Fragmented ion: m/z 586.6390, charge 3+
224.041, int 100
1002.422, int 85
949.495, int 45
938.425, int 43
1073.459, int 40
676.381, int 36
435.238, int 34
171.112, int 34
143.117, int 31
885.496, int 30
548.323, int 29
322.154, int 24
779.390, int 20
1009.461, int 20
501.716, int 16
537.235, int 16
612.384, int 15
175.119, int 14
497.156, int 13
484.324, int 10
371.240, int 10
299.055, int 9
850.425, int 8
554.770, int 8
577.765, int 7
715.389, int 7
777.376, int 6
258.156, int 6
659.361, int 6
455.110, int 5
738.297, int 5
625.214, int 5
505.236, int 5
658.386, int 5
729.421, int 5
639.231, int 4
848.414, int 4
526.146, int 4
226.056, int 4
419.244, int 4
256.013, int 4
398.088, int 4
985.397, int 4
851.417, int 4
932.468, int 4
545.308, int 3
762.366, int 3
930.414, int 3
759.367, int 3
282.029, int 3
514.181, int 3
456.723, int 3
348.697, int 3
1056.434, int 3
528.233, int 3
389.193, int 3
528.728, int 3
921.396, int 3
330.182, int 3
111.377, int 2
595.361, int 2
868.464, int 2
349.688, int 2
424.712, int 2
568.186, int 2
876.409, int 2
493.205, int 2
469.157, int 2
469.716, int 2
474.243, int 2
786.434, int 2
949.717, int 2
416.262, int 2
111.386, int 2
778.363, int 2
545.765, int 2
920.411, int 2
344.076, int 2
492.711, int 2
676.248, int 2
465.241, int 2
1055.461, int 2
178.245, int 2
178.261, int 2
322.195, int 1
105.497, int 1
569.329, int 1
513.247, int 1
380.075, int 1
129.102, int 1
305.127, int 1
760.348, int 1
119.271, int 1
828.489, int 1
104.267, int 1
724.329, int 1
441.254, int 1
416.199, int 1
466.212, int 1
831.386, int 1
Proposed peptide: AAQTDKDEAVALEIQR (weak, 50%)
Observed mass: 1756.895 Da
Fragment assignments: [(175.119, "y1"), (416.262, "y3"), (545.308, "y4"), (658.386, "y5"), (729.421, "y6"), (828.489, "y7"), (930.414, "b9")]

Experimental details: Sample details: organism: Saccharomyces cerevisiae. Proteolytic enzyme: trypsin. Fragment ions were generated by HCD.